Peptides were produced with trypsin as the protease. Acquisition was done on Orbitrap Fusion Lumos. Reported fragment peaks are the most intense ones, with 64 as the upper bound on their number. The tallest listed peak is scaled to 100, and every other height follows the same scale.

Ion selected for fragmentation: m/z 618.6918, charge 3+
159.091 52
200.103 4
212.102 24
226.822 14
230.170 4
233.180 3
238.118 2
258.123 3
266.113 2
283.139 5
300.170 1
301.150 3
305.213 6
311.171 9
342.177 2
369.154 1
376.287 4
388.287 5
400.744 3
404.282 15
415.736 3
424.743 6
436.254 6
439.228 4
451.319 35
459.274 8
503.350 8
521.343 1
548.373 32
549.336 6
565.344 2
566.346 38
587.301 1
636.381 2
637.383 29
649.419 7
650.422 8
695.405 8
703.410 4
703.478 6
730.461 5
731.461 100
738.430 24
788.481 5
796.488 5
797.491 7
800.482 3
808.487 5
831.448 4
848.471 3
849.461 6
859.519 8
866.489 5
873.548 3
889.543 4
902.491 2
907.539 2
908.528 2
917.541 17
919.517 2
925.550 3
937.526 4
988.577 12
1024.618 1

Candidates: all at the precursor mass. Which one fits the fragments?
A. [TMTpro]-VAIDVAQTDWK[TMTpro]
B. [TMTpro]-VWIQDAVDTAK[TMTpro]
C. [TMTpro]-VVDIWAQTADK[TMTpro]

The answer is C.

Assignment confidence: very strong, 99%
Fragment matches: 451.319 y1, 566.346 y2, 637.383 y3, 738.430 y4, 866.489 y5, 937.526 y6, 404.282 b1, 503.350 b2, 731.461 b4, 917.541 b5, 988.577 b6, 848.471 y5-H2O, 849.461 y5-NH3, 424.743 y5-H2O^2+, 919.517 y6-H2O, 376.287 a1, 889.543 a5, 200.103 int. AQ, 258.123 int. WA, 283.139 int. AQT-H2O, 300.170 int. IW, 301.150 int. AQT, 159.091 immonium W, 305.213 whole tag